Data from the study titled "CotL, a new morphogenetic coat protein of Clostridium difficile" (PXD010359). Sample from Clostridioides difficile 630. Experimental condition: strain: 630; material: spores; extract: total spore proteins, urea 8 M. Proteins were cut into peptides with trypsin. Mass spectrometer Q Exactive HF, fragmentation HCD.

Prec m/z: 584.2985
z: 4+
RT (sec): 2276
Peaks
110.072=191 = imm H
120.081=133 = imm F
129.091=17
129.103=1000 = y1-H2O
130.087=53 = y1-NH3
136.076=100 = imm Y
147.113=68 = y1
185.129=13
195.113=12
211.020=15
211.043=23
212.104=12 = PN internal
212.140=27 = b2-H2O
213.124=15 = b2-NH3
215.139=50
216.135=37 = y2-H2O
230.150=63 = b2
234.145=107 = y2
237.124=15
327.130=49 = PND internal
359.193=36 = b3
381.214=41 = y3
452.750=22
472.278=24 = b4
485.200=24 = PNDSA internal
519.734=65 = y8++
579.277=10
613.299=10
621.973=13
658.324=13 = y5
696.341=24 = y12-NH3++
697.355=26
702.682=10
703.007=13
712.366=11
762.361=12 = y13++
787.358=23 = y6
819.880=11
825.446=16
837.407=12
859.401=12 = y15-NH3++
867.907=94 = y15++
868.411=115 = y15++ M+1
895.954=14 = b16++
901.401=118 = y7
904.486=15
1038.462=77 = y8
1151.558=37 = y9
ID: TKEIKPNDSAVLHNENYFSK
Assignment confidence: 0.99
Error: -0.1 ppm | Protein: Glycosyl transferase, family 2 (CD630_33500, Q180J5) | Location: 335-354 | Taxon: Clostridioides difficile | Order not shown by the fragments: T1-K2, P6-N7, D8-V11